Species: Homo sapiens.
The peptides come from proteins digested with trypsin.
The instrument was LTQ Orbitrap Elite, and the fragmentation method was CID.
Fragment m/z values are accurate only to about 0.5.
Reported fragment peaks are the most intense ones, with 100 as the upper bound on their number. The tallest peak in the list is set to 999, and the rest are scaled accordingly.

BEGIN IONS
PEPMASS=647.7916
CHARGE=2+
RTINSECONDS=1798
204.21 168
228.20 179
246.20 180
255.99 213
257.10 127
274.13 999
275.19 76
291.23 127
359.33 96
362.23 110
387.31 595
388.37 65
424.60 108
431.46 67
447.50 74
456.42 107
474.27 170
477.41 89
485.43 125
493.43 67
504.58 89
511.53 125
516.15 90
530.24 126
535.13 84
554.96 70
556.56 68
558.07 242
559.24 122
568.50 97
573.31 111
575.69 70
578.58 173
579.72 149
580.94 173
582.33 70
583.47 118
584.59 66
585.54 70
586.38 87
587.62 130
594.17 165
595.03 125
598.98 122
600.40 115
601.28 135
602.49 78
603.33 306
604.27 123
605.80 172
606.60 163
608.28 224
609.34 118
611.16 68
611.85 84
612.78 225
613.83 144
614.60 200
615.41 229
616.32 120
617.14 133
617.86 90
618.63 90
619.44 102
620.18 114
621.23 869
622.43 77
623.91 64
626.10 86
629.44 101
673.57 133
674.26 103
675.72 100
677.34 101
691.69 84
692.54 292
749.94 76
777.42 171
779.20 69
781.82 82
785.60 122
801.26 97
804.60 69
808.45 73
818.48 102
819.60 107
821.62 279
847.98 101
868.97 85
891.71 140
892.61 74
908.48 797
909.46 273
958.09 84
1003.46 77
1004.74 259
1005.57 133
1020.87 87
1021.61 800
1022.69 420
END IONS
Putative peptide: (cam)-SEISENTDASGK (0.60); else SE(cam)ISENTDASGK (0.10); else other (0.30)
The fragments leave the site open.
Measured neutral mass: 1293.569 Da
Interpreted peaks under the best match:
y2	204.21
a2	246.20
b2	274.13
y3	291.23
a3	359.33
y4	362.23
b3	387.31
b3 13C	388.37
b4-H2O	456.42
b4	474.27
y5	477.41
y10++	511.53
y6	578.58
b5-H2O	585.54
b5	603.33
b5 13C	604.27
y7	692.54
y8-NH3	804.60
b7	818.48
y8	821.62
y9	908.48
y9 13C	909.46
y10-H2O	1003.46
y10	1021.61
y10 13C	1022.69